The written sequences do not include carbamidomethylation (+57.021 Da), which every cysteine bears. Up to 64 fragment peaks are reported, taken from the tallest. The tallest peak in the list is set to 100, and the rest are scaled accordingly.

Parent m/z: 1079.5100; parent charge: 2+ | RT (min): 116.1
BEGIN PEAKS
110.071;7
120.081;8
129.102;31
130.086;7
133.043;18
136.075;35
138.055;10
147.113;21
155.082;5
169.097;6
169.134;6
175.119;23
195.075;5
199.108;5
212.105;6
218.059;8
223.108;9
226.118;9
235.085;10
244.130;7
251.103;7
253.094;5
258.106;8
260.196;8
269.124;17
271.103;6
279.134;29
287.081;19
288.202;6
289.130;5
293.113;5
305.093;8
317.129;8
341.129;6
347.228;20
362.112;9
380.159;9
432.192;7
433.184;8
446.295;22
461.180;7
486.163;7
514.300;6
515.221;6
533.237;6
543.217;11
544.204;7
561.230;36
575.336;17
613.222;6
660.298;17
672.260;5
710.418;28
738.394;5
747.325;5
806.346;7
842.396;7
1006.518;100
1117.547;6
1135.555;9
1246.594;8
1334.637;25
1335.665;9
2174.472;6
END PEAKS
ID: GSCGVSYIAQEPGNYEVSIK
Reliability: 99%
Modified residues: only the fixed ones
Elemental formula: C93H144N24O33S
Calculated mass: 2157.0048 Da
Backbone bonds with an ion: 11 of 19
Measured neutral mass: 2157.005 Da
Stretches of unproven order: G1-C3, S6-Q10, P12-N14
Peak identities:
y1 147.113
y2 260.196
y3 347.228
y4 446.295
y5 575.336
y6 738.394
y9 1006.518
y10 1135.555
b3 305.093
b4 362.112
b5 461.180
y1-H2O 129.102
y1-NH3 130.086
y10-H2O 1117.547
y11-NH3 1246.594
b3-H2O 287.081
b8-H2O 806.346
a5 433.184
PG internal 155.082
CG internal 218.059
SY-CO internal 223.108
GVS-H2O internal 226.118
GVS internal 244.130
SY internal 251.103
QE internal 258.106
PGN internal 269.124
YE internal 293.113
CGV internal 317.129
PGNYE internal 561.230
PGNYEV internal 660.298
immonium C(cam) 133.043
immonium Y 136.075

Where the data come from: Species sampled: Homo sapiens. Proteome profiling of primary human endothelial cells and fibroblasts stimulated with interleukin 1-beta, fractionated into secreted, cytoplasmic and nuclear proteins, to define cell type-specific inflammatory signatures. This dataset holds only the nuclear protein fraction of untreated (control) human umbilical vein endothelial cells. Spectra were acquired by HCD fragmentation.